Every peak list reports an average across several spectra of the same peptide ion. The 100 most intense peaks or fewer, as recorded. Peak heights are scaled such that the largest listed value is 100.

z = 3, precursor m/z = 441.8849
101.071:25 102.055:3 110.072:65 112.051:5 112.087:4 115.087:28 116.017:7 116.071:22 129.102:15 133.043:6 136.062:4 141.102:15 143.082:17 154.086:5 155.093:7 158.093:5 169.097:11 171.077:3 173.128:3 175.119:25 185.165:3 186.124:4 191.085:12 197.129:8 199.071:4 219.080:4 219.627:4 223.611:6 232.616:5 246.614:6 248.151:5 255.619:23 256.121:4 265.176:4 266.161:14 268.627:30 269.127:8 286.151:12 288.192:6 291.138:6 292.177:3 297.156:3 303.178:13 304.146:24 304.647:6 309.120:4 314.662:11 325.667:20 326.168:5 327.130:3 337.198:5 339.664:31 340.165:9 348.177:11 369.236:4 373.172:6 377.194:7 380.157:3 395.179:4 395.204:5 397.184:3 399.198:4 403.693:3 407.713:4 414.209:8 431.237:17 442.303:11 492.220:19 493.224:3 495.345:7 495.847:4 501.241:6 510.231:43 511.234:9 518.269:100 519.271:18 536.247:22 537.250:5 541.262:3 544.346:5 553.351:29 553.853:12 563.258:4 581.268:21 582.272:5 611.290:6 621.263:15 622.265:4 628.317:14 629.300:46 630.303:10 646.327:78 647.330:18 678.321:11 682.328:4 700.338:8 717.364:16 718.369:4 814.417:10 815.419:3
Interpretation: HKEDPAQSQQR
Match confidence: 0.99
Modified residues: none | Calculated monoisotopic mass: 1322.6327 Da | Bond coverage: 9 of 10 | Source protein: Inner membrane protein YedI (yedI, P46125) | Residues: 117-127 | Organism: Escherichia coli
Peak labels: 175.119 is y1; 303.178 is y2; 431.237 is y3; 518.269 is y4; 646.327 is y5; 717.364 is y6; 814.417 is y7; 407.713 is y7²⁺; 266.161 is b2; 395.204 is b3; 510.231 is b4; 255.619 is b4²⁺; 304.146 is b5²⁺; 678.321 is b6; 339.664 is b6²⁺; 403.693 is b7²⁺; 158.093 is y1-NH3; 286.151 is y2-NH3; 414.209 is y3-NH3; 501.241 is y4-NH3; 628.317 is y5-H2O; 629.300 is y5-NH3; 314.662 is y5-H2O²⁺; 700.338 is y6-NH3; 399.198 is y7-NH3²⁺; 248.151 is b2-H2O; 377.194 is b3-H2O; 492.220 is b4-H2O; 246.614 is b4-H2O²⁺; 395.179 is b7-NH3²⁺; 141.102 is int. PA-CO; 169.097 is int. PA; 297.156 is int. PAQ; 373.172 is int. KED; 101.071 is imm(Q); 102.055 is imm(E); 110.072 is imm(H); 112.087 is imm(R-NH3); 256.121 is b4²⁺ isotope; 304.647 is b5²⁺ isotope; 340.165 is b6²⁺ isotope; 493.224 is b4-H2O isotope; 511.234 is b4 isotope; 519.271 is y4 isotope; 630.303 is y5-NH3 isotope; 647.330 is y5 isotope; 718.369 is y6 isotope; 815.419 is y7 isotope

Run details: Organism: Escherichia coli. Fragmentation | HCD.